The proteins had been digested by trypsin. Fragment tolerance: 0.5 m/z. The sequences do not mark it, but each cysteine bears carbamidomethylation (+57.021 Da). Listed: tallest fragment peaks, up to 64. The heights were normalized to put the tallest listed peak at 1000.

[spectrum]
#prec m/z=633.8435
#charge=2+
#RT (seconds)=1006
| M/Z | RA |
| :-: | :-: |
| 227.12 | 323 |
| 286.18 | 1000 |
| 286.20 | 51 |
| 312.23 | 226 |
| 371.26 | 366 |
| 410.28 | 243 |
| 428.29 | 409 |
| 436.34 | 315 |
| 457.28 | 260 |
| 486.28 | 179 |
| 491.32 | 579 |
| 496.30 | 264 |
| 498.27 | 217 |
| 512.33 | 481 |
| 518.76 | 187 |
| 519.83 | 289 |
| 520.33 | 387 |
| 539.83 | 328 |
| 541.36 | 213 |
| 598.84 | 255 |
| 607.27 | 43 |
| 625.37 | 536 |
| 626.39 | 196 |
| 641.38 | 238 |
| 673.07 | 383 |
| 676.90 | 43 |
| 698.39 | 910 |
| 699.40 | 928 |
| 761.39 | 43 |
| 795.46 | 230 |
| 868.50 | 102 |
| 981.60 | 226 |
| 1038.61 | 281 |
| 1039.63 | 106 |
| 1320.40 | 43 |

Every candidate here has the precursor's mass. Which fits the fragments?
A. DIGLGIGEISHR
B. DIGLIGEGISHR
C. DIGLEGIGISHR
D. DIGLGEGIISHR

A

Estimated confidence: confident, 99%
Assignments: b3 = 286.18, y2 = 312.23, a4 = 371.26, a5 = 428.29, y9^2+ = 491.32, y4 = 512.33, y10^2+ = 519.83, a6 = 541.36, b7 = 626.39, y5 = 641.38, y6 = 698.39, y8 or b9 = 868.50, y9 = 981.60, y10 = 1038.61, y10 iso1 = 1039.63